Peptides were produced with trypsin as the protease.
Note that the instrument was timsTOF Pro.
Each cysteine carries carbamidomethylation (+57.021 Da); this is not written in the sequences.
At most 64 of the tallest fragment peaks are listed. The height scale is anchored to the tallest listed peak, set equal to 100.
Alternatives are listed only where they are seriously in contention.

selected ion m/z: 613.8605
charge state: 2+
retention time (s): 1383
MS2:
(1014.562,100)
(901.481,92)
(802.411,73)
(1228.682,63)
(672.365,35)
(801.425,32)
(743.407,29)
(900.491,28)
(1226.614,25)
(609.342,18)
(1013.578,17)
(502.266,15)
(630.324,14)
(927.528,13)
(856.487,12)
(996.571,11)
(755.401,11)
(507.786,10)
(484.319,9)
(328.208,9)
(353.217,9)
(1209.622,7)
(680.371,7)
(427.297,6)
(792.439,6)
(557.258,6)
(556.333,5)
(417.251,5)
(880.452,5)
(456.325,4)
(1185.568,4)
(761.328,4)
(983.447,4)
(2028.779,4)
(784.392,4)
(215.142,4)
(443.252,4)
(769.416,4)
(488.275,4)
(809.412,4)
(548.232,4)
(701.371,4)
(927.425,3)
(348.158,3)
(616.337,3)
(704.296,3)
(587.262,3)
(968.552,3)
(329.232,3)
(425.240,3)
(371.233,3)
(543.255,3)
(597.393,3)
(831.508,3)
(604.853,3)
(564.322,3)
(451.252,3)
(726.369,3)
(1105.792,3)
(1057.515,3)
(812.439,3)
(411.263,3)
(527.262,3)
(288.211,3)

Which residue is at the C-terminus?
The residue is arginine (R).

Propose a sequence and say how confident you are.
VISAIIQPETR, 0.99

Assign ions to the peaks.
y9 = 1014.562; y6 = 743.407; y4 = 502.266; y5 = 630.324; y8 = 927.528; y7 = 856.487; y9²⁺ = 507.786; b5 = 484.319; b4-H2O = 353.217; b4 = 371.233; b6 = 597.393; precursor-H2O²⁺ = 604.853; y10²⁺ = 564.322; y6-NH3 = 726.369
Probably co-isolated: TLIVEGQAQLR [z=2] - b2 = 215.142; b5 = 556.333; y7 = 801.425; y8 = 900.491; y9 = 1013.578